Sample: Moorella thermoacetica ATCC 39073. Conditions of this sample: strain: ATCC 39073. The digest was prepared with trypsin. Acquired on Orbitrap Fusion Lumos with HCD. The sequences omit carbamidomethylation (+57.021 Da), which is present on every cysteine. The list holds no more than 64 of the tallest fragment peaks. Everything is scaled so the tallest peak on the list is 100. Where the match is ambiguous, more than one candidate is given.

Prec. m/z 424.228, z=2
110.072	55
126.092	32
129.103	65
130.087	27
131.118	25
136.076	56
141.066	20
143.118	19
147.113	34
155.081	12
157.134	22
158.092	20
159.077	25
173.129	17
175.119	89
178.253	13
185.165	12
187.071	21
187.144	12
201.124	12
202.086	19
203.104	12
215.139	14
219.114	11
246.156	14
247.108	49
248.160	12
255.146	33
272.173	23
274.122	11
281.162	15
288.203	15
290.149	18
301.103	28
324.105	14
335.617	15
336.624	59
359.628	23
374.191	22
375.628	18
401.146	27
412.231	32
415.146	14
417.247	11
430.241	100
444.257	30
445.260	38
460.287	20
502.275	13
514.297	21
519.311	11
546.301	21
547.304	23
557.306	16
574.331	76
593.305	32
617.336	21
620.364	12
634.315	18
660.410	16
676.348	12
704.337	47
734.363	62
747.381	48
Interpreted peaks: 175.119 is y1, 246.156 is y2, 460.287 is y4, 574.331 is y5, 734.363 is y6, 274.122 is b2, 158.092 is y1-NH3, 557.306 is y5-NH3
Proposed peptide: LCNTIAR (almost certain)
Mods: only the fixed ones
Calculated monoisotopic mass: 846.4382 Da
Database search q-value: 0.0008
Observed mass: 846.441 Da
Order not fixed by the main ion series: T4-I5